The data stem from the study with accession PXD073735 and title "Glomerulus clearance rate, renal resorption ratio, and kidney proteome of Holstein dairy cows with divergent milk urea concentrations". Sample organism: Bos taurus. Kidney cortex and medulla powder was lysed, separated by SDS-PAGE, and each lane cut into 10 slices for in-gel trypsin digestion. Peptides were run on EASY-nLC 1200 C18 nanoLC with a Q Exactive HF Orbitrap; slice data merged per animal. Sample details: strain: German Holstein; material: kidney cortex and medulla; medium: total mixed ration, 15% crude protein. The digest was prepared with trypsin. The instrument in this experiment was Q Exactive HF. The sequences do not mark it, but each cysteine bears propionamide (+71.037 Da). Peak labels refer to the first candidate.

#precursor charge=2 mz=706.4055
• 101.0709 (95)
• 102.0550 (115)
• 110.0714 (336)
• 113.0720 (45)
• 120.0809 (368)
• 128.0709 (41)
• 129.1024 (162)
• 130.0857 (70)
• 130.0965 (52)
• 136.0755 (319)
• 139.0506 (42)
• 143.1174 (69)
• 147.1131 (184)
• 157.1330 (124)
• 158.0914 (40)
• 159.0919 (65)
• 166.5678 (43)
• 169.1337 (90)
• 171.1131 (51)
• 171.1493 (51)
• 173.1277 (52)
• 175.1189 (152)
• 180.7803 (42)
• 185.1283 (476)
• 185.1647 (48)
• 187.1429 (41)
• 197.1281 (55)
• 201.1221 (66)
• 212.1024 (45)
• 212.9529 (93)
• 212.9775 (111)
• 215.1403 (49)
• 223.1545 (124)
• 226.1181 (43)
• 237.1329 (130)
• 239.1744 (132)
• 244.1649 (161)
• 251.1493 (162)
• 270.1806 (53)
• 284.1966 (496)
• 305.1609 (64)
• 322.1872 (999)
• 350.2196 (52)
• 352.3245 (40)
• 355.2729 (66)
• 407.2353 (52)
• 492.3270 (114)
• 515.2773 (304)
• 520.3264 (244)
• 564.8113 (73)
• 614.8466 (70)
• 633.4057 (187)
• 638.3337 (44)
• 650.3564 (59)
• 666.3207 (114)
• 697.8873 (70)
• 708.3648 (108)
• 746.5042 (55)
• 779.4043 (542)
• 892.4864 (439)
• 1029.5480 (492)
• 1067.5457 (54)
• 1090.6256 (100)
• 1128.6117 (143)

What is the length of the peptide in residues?
Residues: 12.

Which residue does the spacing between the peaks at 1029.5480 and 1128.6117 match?
gap=99.0637; residue=valine (V); residue mass=99.0684

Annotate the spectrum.
y1 +R 175.1189; y2 +F 322.1872; y5 +QTD 666.3207; y6 +L 779.4043; y7 +I 892.4864; y8 +H 1029.5480; y8 2+ 515.2773; y9 +V 1128.6117; y9 2+ 564.8113; b2 +IA 185.1283; b3 +V 284.1966; b5 +VH 520.3264; b6 +I 633.4057; b10 1090.6256; y1-NH3 158.0914; y2-NH3 305.1609; a2 157.1330; a5 492.3270; prec-NH3 2+ 697.8873; int. AV-CO 143.1174; int. AV 171.1131; int. HI-CO 223.1545; int. VH 237.1329; int. HI 251.1493; int. AVV 270.1806; int. VHI 350.2196; Imm-Q 101.0709; Imm-H 110.0714; Imm-F 120.0809

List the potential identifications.
* IAVVHILQTDFR, probability 0.99

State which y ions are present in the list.
y1, y2, y5, y6, y7, y8 and y9.

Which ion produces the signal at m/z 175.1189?
Assignment for m/z 175.1189: y1, i.e. the last residue (R), charge 1+.

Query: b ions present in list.
b2, b3, b5, b6 and b10.